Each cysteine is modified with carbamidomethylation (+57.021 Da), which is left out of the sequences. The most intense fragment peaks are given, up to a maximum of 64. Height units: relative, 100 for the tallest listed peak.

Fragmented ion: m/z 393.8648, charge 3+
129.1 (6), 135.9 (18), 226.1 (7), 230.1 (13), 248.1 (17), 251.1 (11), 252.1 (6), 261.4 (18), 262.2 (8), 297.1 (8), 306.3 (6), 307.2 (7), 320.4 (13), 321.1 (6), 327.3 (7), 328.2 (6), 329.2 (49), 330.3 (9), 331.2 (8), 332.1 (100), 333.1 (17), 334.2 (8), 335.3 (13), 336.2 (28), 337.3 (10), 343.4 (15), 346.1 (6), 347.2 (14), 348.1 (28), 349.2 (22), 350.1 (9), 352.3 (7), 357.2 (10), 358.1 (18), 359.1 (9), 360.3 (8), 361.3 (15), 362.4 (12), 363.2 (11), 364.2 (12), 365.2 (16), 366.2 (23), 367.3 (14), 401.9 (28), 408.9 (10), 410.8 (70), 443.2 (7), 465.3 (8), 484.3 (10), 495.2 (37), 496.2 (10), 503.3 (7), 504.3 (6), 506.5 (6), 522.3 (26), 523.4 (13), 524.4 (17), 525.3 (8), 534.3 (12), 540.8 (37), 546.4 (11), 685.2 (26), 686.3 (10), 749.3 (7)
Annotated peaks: y3 (332.1) | y4 (495.2) | y4 2+ (248.1) | y8 2+ (484.3) | y9 2+ (540.8) | b5 (522.3) | b6 (685.2) | b6 2+ (343.4) | y1-H2O (129.1) | imm(Y) (135.9) | y4 M+1 (496.2) | b6 M+1 (686.3)
Rank 1: VLHGDYYANK, probability 0.99
Elemental formula: C54H78N14O16 | Calculated mass: 1178.5720 Da | Error: +0.5 ppm | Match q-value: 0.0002 | Taxon: Trypanosoma cruzi | Residues the ladder does not order: H3-D5, A8-K10

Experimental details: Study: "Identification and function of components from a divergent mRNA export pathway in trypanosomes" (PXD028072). Sampled organism(s): Trypanosoma cruzi Dm28c. Recorded for this sample: strain: Dm28c; genotype: wild type. Peptides were produced with trypsin as the protease. Data were collected on LTQ Orbitrap XL ETD. Expect fragment mass errors of up to 0.5 m/z.